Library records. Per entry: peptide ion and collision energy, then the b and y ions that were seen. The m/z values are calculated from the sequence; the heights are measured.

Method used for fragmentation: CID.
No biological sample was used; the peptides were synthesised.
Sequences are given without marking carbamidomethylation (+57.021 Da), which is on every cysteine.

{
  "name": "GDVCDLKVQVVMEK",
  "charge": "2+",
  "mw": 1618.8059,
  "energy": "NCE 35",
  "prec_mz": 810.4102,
  "MZ": [724.386, 788.361, 832.460, 781.899, 674.852, 887.429, 660.266, 960.555, 1114.556, 733.391, 737.357, 1073.639, 407.196, 1344.665, 506.264, 1015.488, 1473.708, 1213.625, 1188.666, 605.333, 672.836, 607.316, 547.182, 276.155, 1348.696, 444.218, 537.323, 432.155, 508.247, 272.124, 1447.765],
  "intensity": [999, 852, 349, 326, 273, 223, 214, 211, 206, 190, 172, 170, 169, 154, 151, 145, 135, 126, 90, 87, 67, 61, 55, 51, 47, 37, 34, 30, 27, 19, 16],
  "ann": ["y(12)²⁺", "b(7)", "y(7)", "y(13)²⁺", "y(11)²⁺", "b(8)", "b(6)", "y(8)", "b(10)", "y(6)", "b(13)²⁺", "y(9)", "y(3)", "b(12)", "y(4)", "b(9)", "b(13)", "b(11)", "y(10)", "y(5)", "b(12)²⁺", "b(11)²⁺", "b(5)", "y(2)", "y(11)", "b(8)²⁺", "y(9)²⁺", "b(4)", "b(9)²⁺", "b(3)", "y(12)"]
}

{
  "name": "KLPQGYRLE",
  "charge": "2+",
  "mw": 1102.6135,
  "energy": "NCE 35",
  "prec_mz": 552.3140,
  "MZ": [862.442, 637.330, 488.267, 975.526, 765.389, 242.186, 478.787, 956.568, 580.309, 467.298, 261.145, 687.382, 843.484, 339.239, 524.319, 262.663, 290.658, 319.169, 234.152],
  "intensity": [999, 464, 459, 185, 158, 133, 89, 85, 42, 15, 14, 13, 12, 9, 7, 2, 1, 1, 1],
  "ann": ["y(7)", "y(5)", "y(8)²⁺", "y(8)", "y(6)", "b(2)", "b(8)²⁺", "b(8)", "y(4)", "b(4)", "y(2)", "b(6)", "b(7)", "b(3)", "b(5)", "b(5)²⁺", "y(4)²⁺", "y(5)²⁺", "b(4)²⁺"]
}

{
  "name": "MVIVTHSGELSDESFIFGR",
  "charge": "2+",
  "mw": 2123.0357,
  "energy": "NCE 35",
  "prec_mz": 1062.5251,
  "MZ": [1443.675, 1356.643, 855.436, 1580.734, 1681.782, 1170.579, 841.394, 890.929, 1269.614, 768.407, 954.471, 726.393, 790.871, 970.463, 681.375, 1745.841, 1398.657, 492.293, 379.209, 1299.622, 1893.934, 1057.495, 1154.587, 1892.910, 544.316, 825.429, 639.361, 344.200, 1949.931, 1067.555, 635.311, 443.269, 1485.689, 873.424, 699.832, 529.251, 722.341, 678.825, 743.348],
  "intensity": [999, 853, 608, 563, 413, 412, 408, 374, 304, 285, 269, 252, 154, 140, 122, 121, 110, 110, 92, 81, 64, 62, 58, 57, 53, 52, 47, 46, 43, 39, 35, 32, 31, 16, 12, 12, 9, 7, 3],
  "ann": ["y(13)", "y(12)", "y(7)", "y(14)", "y(15)", "y(10)", "y(15)²⁺", "y(16)²⁺", "b(12)", "b(7)", "b(9)", "y(6)", "y(14)²⁺", "y(8)", "b(6)", "b(16)", "b(13)", "y(4)", "y(3)", "y(11)", "y(17)", "y(9)", "b(11)", "b(17)", "b(5)", "b(8)", "y(5)", "b(3)", "b(18)", "b(10)", "b(12)²⁺", "b(4)", "b(14)", "b(16)²⁺", "b(13)²⁺", "y(9)²⁺", "y(13)²⁺", "y(12)²⁺", "b(14)²⁺"]
}

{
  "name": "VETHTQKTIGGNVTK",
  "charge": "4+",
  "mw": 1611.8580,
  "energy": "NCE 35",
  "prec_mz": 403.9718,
  "MZ": [462.256, 505.270, 395.227, 575.315, 229.118, 633.826, 382.887, 573.828, 346.857, 347.229, 422.886, 489.591, 461.272, 248.160, 683.360, 428.574, 688.399, 467.225, 518.293, 384.872, 344.703, 519.783, 349.205, 147.113, 459.274, 568.273, 412.717, 234.116, 288.161, 523.304, 548.293, 789.446, 365.865, 284.640, 348.669, 231.140, 259.650, 174.118, 455.909, 696.331, 330.166, 275.480, 309.163, 1038.558, 692.881, 733.884],
  "intensity": [999, 888, 316, 112, 100, 92, 92, 75, 54, 54, 53, 50, 39, 37, 35, 32, 27, 24, 23, 23, 21, 19, 18, 16, 12, 11, 10, 10, 10, 10, 9, 8, 8, 8, 7, 7, 7, 6, 5, 4, 4, 3, 3, 2, 1, 1],
  "ann": ["y(13)³⁺", "y(14)³⁺", "y(8)²⁺", "y(6)", "b(2)", "b(12)²⁺", "y(11)³⁺", "y(11)²⁺", "b(9)³⁺", "y(3)", "b(12)³⁺", "b(14)³⁺", "y(4)", "y(2)", "b(13)²⁺", "y(12)³⁺", "y(7)", "b(4)", "y(5)", "b(11)³⁺", "y(7)²⁺", "b(9)²⁺", "y(10)³⁺", "y(1)", "y(9)²⁺", "b(5)", "b(7)²⁺", "b(4)²⁺", "y(6)²⁺", "y(10)²⁺", "b(10)²⁺", "y(8)", "b(10)³⁺", "b(5)²⁺", "b(6)²⁺", "y(4)²⁺", "y(5)²⁺", "y(3)²⁺", "b(13)³⁺", "b(6)", "b(3)", "b(7)³⁺", "b(8)³⁺", "b(9)", "y(13)²⁺", "b(14)²⁺"]
}

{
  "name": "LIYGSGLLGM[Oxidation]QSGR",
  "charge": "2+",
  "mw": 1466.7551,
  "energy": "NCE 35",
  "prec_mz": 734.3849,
  "MZ": [621.301, 651.288, 764.372, 817.482, 1078.531, 934.477, 704.398, 1241.594, 1021.510, 1021.539, 447.231, 447.260, 594.266, 877.456, 1236.629, 591.314, 874.503, 319.172, 1149.597, 677.843, 534.292, 390.239, 227.175, 539.769, 232.140, 1293.651, 511.258, 382.690, 439.232, 467.742, 1354.678],
  "intensity": [999, 804, 388, 311, 212, 196, 155, 148, 143, 143, 99, 99, 97, 81, 67, 60, 51, 48, 45, 37, 32, 28, 27, 27, 23, 19, 17, 5, 5, 3, 1],
  "ann": ["y(12)²⁺", "y(6)", "y(7)", "b(8)", "y(11)", "y(9)", "b(7)", "y(12)", "y(10)", "b(10)", "y(4)", "b(4)", "y(5)", "y(8)", "b(12)", "b(6)", "b(9)", "y(3)", "b(11)", "y(13)²⁺", "b(5)", "b(3)", "b(2)", "y(11)²⁺", "y(2)", "b(13)", "y(10)²⁺", "y(7)²⁺", "y(8)²⁺", "y(9)²⁺", "y(13)"]
}

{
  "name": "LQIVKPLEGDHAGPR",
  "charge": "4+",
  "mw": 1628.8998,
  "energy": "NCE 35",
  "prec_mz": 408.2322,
  "MZ": [463.593, 506.279, 242.150, 425.898, 400.230, 524.762, 392.876, 355.172, 355.234, 350.177, 588.810, 419.694, 329.193, 269.148, 476.236, 434.579, 454.302, 638.344, 485.937, 410.900, 537.289, 615.846, 272.172, 547.316, 200.619, 489.803, 340.229, 326.662, 838.380, 582.397, 175.119, 709.338, 461.292, 652.316, 280.132, 792.534, 317.826, 728.401, 651.364, 951.464, 1048.517, 694.886, 165.100, 679.450, 1093.625, 218.110, 921.577],
  "intensity": [999, 113, 108, 94, 75, 54, 32, 28, 28, 23, 18, 12, 10, 8, 8, 7, 7, 6, 5, 4, 3, 3, 2, 2, 2, 2, 1, 1, 1, 1, 1, 1, 1, 1, 1, 1, 1, 1, 1, 1, 1, 1, 1, 1, 1, 1, 1],
  "ann": ["y(13)³⁺", "y(14)³⁺", "b(2)", "y(12)³⁺", "y(4)", "y(10)²⁺", "y(11)³⁺", "y(7)²⁺", "b(3)", "y(10)³⁺", "y(11)²⁺", "y(8)²⁺", "y(3)", "y(5)²⁺", "y(9)²⁺", "b(12)³⁺", "b(4)", "y(12)²⁺", "b(14)³⁺", "b(11)³⁺", "y(5)", "b(11)²⁺", "y(2)", "b(10)²⁺", "y(4)²⁺", "b(9)²⁺", "b(6)²⁺", "y(6)²⁺", "y(8)", "b(5)", "y(1)", "y(7)", "b(8)²⁺", "y(6)", "y(8)³⁺", "b(7)", "y(9)³⁺", "b(14)²⁺", "b(12)²⁺", "y(9)", "y(10)", "y(13)²⁺", "y(3)²⁺", "b(6)", "b(10)", "y(6)³⁺", "b(8)"]
}

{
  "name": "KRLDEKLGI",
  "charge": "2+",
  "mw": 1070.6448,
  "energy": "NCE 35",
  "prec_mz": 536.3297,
  "MZ": [442.272, 513.314, 470.782, 770.452, 472.282, 559.345, 385.730, 302.207, 642.357, 430.302, 883.536, 189.123, 398.287, 940.557, 787.456, 285.203, 943.557, 257.161, 674.372, 321.682, 394.232, 337.690, 280.176],
  "intensity": [999, 581, 526, 287, 209, 180, 163, 93, 91, 50, 46, 38, 32, 30, 27, 27, 26, 20, 14, 8, 6, 1, 1],
  "ann": ["b(7)²⁺", "b(4)", "b(8)²⁺", "b(6)", "y(8)²⁺", "y(5)", "b(6)²⁺", "y(3)", "b(5)", "y(4)", "b(7)", "y(2)", "b(3)", "b(8)", "y(7)", "b(2)", "y(8)", "b(4)²⁺", "y(6)", "b(5)²⁺", "y(7)²⁺", "y(6)²⁺", "y(5)²⁺"]
}

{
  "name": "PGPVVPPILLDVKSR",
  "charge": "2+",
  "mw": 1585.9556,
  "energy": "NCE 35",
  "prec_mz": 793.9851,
  "MZ": [1137.699, 450.271, 351.203, 569.353, 716.948, 717.425, 1236.767, 489.314, 1040.646, 745.459, 1098.656, 757.461, 547.324, 830.509, 663.413, 252.134, 618.887, 604.341, 870.545, 520.827, 983.629, 1335.836, 943.594, 390.246, 706.929, 1325.819, 644.377, 1412.851, 1197.724, 472.300, 668.422, 262.151, 415.758, 1489.910, 1432.889],
  "intensity": [999, 307, 136, 112, 98, 98, 68, 36, 34, 20, 20, 16, 14, 13, 12, 12, 10, 10, 8, 7, 6, 5, 5, 4, 3, 3, 3, 3, 2, 2, 2, 2, 1, 1, 1],
  "ann": ["y(10)", "b(5)", "b(4)", "y(10)²⁺", "y(13)²⁺", "y(6)", "y(11)", "y(4)", "y(9)", "y(14)²⁺", "b(11)", "b(8)", "b(6)", "y(7)", "b(13)²⁺", "b(3)", "y(11)²⁺", "y(5)", "b(9)", "y(9)²⁺", "b(10)", "y(12)", "y(8)", "y(3)", "b(14)²⁺", "b(13)", "b(7)", "b(14)", "b(12)", "y(8)²⁺", "y(12)²⁺", "y(2)", "y(7)²⁺", "y(14)", "y(13)"]
}

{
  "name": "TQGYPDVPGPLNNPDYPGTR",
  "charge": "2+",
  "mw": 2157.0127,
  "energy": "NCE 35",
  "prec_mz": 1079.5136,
  "MZ": [1397.681, 854.918, 699.344, 761.346, 805.384, 593.304, 964.961, 1708.829, 430.241, 806.392, 1728.786, 1353.643, 919.427, 1496.749, 936.450, 1565.723, 748.878, 1243.607, 1033.470, 450.198, 1300.628, 662.278, 1239.600, 1125.557, 708.331, 915.421, 1611.776, 858.399, 1028.990, 1928.914, 1983.908, 1012.473, 622.307, 1450.696, 547.251, 1146.554, 333.188, 1825.839, 1882.861, 1871.892],
  "intensity": [999, 347, 198, 174, 172, 161, 138, 138, 125, 78, 74, 64, 62, 61, 47, 43, 43, 42, 42, 37, 36, 30, 19, 17, 17, 11, 10, 6, 5, 5, 5, 4, 4, 3, 3, 3, 2, 2, 1, 1],
  "ann": ["y(13)", "y(16)²⁺", "y(13)²⁺", "b(7)", "y(7)", "y(5)", "y(18)²⁺", "y(16)", "y(4)", "y(15)²⁺", "b(16)", "b(13)", "y(8)", "y(14)", "y(17)²⁺", "b(15)", "y(14)²⁺", "y(11)", "y(9)", "b(4)", "y(12)", "b(6)", "b(12)", "b(11)", "y(6)", "b(9)", "y(15)", "b(8)", "y(19)²⁺", "y(18)", "b(19)", "b(10)", "y(11)²⁺", "b(14)", "b(5)", "y(10)", "y(3)", "b(17)", "b(18)", "y(17)"]
}